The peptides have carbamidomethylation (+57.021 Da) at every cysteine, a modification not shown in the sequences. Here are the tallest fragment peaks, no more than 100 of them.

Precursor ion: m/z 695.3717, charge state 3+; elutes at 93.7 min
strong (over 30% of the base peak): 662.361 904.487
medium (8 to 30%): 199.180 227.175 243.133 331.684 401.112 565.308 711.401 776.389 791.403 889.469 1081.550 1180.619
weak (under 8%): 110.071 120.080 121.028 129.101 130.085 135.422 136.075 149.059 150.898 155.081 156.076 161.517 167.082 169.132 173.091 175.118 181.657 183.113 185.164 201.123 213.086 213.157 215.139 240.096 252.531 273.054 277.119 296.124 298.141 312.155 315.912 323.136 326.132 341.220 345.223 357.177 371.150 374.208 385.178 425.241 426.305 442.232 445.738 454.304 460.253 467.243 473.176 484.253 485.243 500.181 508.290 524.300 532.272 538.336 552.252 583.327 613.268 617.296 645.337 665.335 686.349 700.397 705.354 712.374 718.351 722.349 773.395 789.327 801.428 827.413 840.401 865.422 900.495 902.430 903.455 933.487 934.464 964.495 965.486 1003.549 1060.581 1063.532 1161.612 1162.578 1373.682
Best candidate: LLAGVEQPDTGVLEPGYGLR (prob. 0.99)
Formula: C93H150N24O30 | Precursor error: -0.8 ppm | Bonds covered: 12 of 19 | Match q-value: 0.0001 | Source protein: Probable macrolide-transport ATP-binding protein ABC transporter (Rv1473, O53164) | Residues: 380-399 | Species: Mycobacterium tuberculosis | Neutral mass: 2083.093 Da
Identified fragments:
- 136.08: Imm-Y
- 155.08: int PG
- 175.12: y1
- 185.16: int VL-28
- 199.18: a2
- 213.09: int PD
- 213.16: int VL
- 215.14: int LE-28
- 227.18: b2
- 243.13: int LE
- 331.68: y6^2+
- 341.22: int LAGV
- 345.22: y3
- 357.18: int VEQ
- 426.31: a5
- 454.30: b5
- 508.29: y4
- 565.31: y5
- 645.34: y6-17
- 662.36: y6
- 711.40: b7
- 773.40: y7-18
- 791.40: y7
- 904.49: y8
- 1003.55: y9
- 1060.58: y10
- 1063.53: b11-18
- 1081.55: b11
- 1180.62: b12

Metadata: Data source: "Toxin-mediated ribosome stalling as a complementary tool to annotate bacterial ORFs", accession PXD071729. Species sampled: Mycobacterium tuberculosis H37Rv. The peptides result from digestion with trypsin. The measurements were made on Orbitrap Eclipse.